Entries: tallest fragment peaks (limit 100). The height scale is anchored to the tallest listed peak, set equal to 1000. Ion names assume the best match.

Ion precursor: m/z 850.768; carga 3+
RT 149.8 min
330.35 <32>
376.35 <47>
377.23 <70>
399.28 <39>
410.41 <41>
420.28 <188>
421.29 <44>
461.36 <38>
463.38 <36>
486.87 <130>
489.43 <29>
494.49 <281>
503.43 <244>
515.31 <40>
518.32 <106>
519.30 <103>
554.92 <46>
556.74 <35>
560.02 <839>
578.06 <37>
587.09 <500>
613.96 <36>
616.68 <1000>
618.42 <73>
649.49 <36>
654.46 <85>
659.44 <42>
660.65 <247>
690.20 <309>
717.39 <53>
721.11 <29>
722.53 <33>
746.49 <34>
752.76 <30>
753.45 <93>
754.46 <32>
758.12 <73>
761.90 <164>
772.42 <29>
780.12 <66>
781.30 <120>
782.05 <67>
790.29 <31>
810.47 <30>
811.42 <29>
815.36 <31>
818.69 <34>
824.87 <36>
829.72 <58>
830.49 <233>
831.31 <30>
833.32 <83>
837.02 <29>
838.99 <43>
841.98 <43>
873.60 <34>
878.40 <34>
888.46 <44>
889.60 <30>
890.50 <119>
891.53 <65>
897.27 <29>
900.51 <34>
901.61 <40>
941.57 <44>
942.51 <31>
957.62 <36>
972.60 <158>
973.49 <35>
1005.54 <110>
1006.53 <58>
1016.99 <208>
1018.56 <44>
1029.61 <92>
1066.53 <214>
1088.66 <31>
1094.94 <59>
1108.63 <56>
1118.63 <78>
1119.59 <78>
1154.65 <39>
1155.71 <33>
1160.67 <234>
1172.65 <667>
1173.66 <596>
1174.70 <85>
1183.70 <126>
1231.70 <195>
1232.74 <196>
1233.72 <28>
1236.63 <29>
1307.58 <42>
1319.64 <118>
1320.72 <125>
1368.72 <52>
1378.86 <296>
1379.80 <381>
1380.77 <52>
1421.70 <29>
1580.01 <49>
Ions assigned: 420.28 -> y4; 519.30 -> y5 +V; 618.42 -> y6 +V; 746.49 -> y7 +Q; 890.50 -> y9 +GS; 1018.56 -> y10 +Q; 1172.65 -> y12 +PG; 587.09 -> y12^2+; 1319.64 -> y13 +F; 660.65 -> y13^2+; 377.23 -> b1 +[TMT6plex]-M[Oxidation]; 659.44 -> b4 +PGQ; 1005.54 -> b7 +C[Carbamidomethyl]SV; 1118.63 -> b8 +L; 560.02 -> b8^2+; 1231.70 -> b9 +L; 616.68 -> b9^2+; 1378.86 -> b10 +F; 690.20 -> b10^2+; 1016.99 -> b17^2+; 1066.53 -> b18^2+ +V; 1154.65 -> y12-H2O; 888.46 -> b6-H2O; 503.43 -> a3 or b7^2+; 421.29 -> y4 isotope; 889.60 -> b6-H2O isotope; 891.53 -> y9 isotope; 1006.53 -> b7 isotope; 1155.71 -> y12-H2O isotope; 1173.66 -> y12 isotope
Candidates:
1. [TMT6plex]-M[Oxidation]PGQC[Carbamidomethyl]SVLLFPGQGSQVVGMGR	near certain, 99%
Explained intensity: 58%
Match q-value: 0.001
Species: Homo sapiens
Precursor neutral mass: 2549.282 Da
Stretches of unproven order: P2-Q4, C5-V7, P11-G12, G14-S15, G19-R22

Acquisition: Origin (species): Homo sapiens. The sample: run type: fraction series; strain: Jurkat; material: cells; health: T-cell acute lymphoblastic leukemia cell line; time: 4 hours; tmt channels: vehicle (DMSO) x3, ALV1 1 µM, ALV2 1 µM; fraction: 23. For digestion, trypsin was used. Acquired on Orbitrap Fusion Lumos with CID. Low-resolution MS/MS; allow 0.5 m/z on fragment masses.